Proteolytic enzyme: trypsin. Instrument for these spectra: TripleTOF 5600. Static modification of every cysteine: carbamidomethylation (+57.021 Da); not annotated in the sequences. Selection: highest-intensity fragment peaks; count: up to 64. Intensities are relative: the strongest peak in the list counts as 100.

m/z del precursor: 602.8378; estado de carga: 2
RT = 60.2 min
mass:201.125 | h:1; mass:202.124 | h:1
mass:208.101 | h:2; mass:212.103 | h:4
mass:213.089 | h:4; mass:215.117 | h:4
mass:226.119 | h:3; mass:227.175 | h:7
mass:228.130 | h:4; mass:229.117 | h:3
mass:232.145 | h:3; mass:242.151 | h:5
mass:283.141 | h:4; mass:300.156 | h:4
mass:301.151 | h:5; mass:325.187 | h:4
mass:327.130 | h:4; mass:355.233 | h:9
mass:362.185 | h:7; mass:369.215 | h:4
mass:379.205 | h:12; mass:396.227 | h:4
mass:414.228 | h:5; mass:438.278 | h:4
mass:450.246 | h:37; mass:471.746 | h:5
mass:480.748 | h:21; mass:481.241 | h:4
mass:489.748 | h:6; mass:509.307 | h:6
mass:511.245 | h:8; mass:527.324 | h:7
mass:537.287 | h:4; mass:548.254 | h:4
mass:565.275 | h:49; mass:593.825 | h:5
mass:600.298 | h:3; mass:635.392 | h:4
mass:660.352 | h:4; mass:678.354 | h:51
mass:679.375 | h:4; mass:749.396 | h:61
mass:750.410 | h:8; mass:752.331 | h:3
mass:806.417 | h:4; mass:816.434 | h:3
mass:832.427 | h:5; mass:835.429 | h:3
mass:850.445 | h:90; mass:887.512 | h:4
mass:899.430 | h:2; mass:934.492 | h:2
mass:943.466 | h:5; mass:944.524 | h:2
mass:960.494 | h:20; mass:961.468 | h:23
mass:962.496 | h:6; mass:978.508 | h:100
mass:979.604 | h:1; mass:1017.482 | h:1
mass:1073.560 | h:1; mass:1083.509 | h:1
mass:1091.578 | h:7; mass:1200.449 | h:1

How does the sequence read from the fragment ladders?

The 2+ precursor ion, m/z 602.8378, has neutral mass 1203.661 Da.

y ions read from the C-terminal end; the starting point is water plus a proton (19.018):
y(n) 379.205: +360.187 = an open gap
y(n) 450.246: +71.041 = A
y(n) 565.275: +115.029 = D
y(n) 678.354: +113.079 = L/I
y(n) 749.396: +71.042 = A
y(n) 850.445: +101.049 = T
y(n) 978.508: +128.063 = Q
y(n) 1091.578: +113.070 = L/I
From the final y ion to the whole peptide (MH+): 113.09 = L/I

b ions in order from the N-terminus, measured from a proton (1.007):
b2 227.175: +226.168 = a mass that would fit L/I + L/I
b3 355.233: +128.058 = Q
b5 527.324: +172.091 = perhaps A + T (order unknown)

From these steps alone: LLQTALDA[360.187]. L is written for L/I.

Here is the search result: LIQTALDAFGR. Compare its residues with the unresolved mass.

- FGR: calculated 360.191, observed 360.187
Peptide mass: 1203.661 Da (calculated).

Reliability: confident
Peak labels: {"internal LD-CO": 201.125, "y2-NH3": 215.117, "b2": 227.175, "internal LD": 229.117, "internal IQ": 242.151, "y5^2": 283.141, "internal ALD": 300.156, "internal QTA": 301.151, "b3": 355.233, "y3-NH3": 362.185, "y3": 379.205, "b4-H2O": 438.278, "y4": 450.246, "y9-H2O^2": 480.748, "y9-NH3^2": 481.241, "y9^2": 489.748, "b5-H2O": 509.307, "b5": 527.324, "y10-H2O^2": 537.287, "y5-NH3": 548.254, "y5": 565.275, "p-H2O^2": 593.825, "y6-H2O": 660.352, "y6": 678.354, "y7": 749.396, "y8-H2O": 832.427, "y8": 850.445, "y9-H2O": 960.494, "y9-NH3": 961.468, "y9": 978.508, "y10-H2O": 1073.560, "y10": 1091.578}